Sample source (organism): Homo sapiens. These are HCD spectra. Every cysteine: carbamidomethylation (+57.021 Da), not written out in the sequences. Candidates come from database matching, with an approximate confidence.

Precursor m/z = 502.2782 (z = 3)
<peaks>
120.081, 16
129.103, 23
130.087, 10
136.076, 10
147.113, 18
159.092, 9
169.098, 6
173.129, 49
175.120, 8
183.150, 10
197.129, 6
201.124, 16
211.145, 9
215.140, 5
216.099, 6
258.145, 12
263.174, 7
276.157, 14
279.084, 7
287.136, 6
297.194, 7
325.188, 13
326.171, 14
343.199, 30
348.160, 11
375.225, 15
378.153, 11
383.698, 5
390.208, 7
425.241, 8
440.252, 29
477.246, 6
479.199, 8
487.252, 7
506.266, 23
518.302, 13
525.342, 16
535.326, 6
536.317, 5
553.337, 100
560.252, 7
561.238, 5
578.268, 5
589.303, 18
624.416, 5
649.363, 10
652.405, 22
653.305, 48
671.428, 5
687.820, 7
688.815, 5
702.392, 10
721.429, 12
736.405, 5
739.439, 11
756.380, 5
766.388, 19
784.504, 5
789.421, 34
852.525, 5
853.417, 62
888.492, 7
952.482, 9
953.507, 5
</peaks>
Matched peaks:
- 147.113: y1
- 276.157: y2
- 375.225: y3
- 506.266: y4
- 653.305: y5
- 766.388: y6
- 383.698: y6++
- 853.417: y7
- 952.482: y8
- 343.199: b3
- 440.252: b4
- 553.337: b5
- 652.405: b6
- 739.439: b7
- 852.525: b8
- 129.103: y1-H2O
- 130.087: y1-NH3
- 258.145: y2-H2O
- 589.303: y5-CH4SO
- 702.392: y6-CH4SO
- 789.421: y7-CH4SO
- 888.492: y8-CH4SO
- 211.145: b2-NH3
- 325.188: b3-H2O
- 326.171: b3-NH3
- 535.326: b5-H2O
- 721.429: b7-H2O
- 525.342: a5
- 173.129: internal SL-CO
- 201.124: internal SL
- 279.084: internal M[+15.9949]M
- 348.160: internal SLM[+15.9949]
- 378.153: internal M[+15.9949]MV
- 425.241: internal VDPL
- 479.199: internal SLM[+15.9949]M
Plausible peptides:
#1 KVDPLVSLM[+15.9949]MVEK (95%)
Mods: oxidation on M9
Elemental formula: C66H117N15O20S2
Calculated mass: 1503.8041 Da
Precursor error: +5.8 ppm
Bond coverage: 10 of 12
Source protein: 26S proteasome regulatory subunit 8 (PSMC5, P62195)
Position in protein: 130-142
Protein's organism: Homo sapiens
Observed mass: 1503.813 Da
Residues the ladder does not order: K1-D3